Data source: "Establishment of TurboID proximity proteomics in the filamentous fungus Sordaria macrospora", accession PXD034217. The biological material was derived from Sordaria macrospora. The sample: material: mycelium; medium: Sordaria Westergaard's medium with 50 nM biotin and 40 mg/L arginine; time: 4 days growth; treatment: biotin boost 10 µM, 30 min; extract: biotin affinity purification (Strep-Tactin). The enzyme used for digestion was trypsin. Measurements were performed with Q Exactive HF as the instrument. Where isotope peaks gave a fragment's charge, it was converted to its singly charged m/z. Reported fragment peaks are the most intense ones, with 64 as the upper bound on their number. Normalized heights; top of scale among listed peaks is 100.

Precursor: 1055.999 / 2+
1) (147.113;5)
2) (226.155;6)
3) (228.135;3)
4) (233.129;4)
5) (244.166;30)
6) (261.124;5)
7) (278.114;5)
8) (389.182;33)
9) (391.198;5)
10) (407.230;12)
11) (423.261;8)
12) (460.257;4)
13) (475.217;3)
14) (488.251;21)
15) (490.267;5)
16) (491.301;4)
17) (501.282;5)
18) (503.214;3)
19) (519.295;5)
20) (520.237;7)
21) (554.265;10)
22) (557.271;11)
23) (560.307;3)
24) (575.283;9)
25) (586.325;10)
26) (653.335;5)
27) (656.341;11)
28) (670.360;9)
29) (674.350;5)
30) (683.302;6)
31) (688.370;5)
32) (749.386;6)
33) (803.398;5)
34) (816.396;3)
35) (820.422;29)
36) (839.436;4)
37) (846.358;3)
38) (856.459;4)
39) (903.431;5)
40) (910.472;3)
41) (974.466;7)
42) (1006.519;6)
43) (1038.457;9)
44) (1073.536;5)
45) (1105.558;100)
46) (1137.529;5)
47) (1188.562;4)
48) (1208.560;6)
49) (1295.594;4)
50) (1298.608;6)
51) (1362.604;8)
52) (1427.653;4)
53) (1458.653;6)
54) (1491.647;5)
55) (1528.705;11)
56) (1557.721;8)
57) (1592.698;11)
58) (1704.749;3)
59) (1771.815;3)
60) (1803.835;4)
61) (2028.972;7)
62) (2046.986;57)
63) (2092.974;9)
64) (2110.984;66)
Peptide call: KFGSVTEC[Propionamide]DVASYVM[Oxidation]YPK, probability 90%
Modifications: propionamide on C8 and oxidation on M15
Calculated monoisotopic mass: 2109.9751 Da
Intensity explained: 43%
Backbone bonds with an ion: 13 of 17
From protein: Pyruvate carboxylase (SMACR_05967, A0A8S8ZUM7)
Residues the ladder does not order: K1-V5
What each peak is:
1) (147.113;5) = y1
2) (226.155;6) = y2-H2O
3) (228.135;3) = none
4) (233.129;4) = none
5) (244.166;30) = y2
6) (261.124;5) = none
7) (278.114;5) = none
8) (389.182;33) = none
9) (391.198;5) = FGSV internal
10) (407.230;12) = y3
11) (423.261;8) = none
12) (460.257;4) = none
13) (475.217;3) = none
14) (488.251;21) = none
15) (490.267;5) = y4-CH4SO
16) (491.301;4) = a5
17) (501.282;5) = b5-H2O
18) (503.214;3) = none
19) (519.295;5) = b5
20) (520.237;7) = none
21) (554.265;10) = y4
22) (557.271;11) = none
23) (560.307;3) = none
24) (575.283;9) = none
25) (586.325;10) = none
26) (653.335;5) = y5
27) (656.341;11) = none
28) (670.360;9) = none
29) (674.350;5) = none
30) (683.302;6) = none
31) (688.370;5) = none
32) (749.386;6) = b7
33) (803.398;5) = none
34) (816.396;3) = y6
35) (820.422;29) = none
36) (839.436;4) = y7-CH4SO
37) (846.358;3) = none
38) (856.459;4) = none
39) (903.431;5) = y7
40) (910.472;3) = y8-CH4SO
41) (974.466;7) = y8
42) (1006.519;6) = none
43) (1038.457;9) = b9
44) (1073.536;5) = y9
45) (1105.558;100) = none
46) (1137.529;5) = b10
47) (1188.562;4) = y10
48) (1208.560;6) = b11
49) (1295.594;4) = b12
50) (1298.608;6) = y11-CH4SO
51) (1362.604;8) = y11
52) (1427.653;4) = y12-CH4SO
53) (1458.653;6) = b13
54) (1491.647;5) = y12
55) (1528.705;11) = y13-CH4SO
56) (1557.721;8) = b14
57) (1592.698;11) = y13
58) (1704.749;3) = b15
59) (1771.815;3) = y16-CH4SO
60) (1803.835;4) = b16-CH4SO
61) (2028.972;7) = none
62) (2046.986;57) = none
63) (2092.974;9) = none
64) (2110.984;66) = precursor